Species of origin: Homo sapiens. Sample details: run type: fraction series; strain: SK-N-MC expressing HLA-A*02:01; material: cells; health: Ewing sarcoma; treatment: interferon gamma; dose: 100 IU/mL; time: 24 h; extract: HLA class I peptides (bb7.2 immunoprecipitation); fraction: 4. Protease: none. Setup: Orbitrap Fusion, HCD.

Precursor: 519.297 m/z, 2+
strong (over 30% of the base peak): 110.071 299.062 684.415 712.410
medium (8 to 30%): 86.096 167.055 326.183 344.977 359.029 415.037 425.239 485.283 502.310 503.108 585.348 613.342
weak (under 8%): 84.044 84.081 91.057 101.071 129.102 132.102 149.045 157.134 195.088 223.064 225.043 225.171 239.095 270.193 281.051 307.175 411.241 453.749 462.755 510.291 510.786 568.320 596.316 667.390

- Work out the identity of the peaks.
  imm(Q-NH3) (84.044); imm(L/I) (86.096); imm(Q) (101.071); imm(H) (110.071); y1 (132.102); b2 (270.193); b5²⁺ (307.175); y3 (326.183); b7²⁺ (425.239); b8²⁺ (453.749); b4 (485.283); p-H2O²⁺ (510.291); p-NH3²⁺ (510.786); a5 (585.348); b5-NH3 (596.316); b5 (613.342); a6 (684.415); b6 (712.410)

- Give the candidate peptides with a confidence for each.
  RITNQVHGL, 0.99

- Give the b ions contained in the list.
  b2, b4, b5, b6, b7 and b8.

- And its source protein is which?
  26S proteasome non-ATPase regulatory subunit 7 (PSMD7, P51665), residues 190 to 198.

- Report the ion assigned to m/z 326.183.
  m/z 326.183 is y3: the last 3 residues (HGL), charge 1+.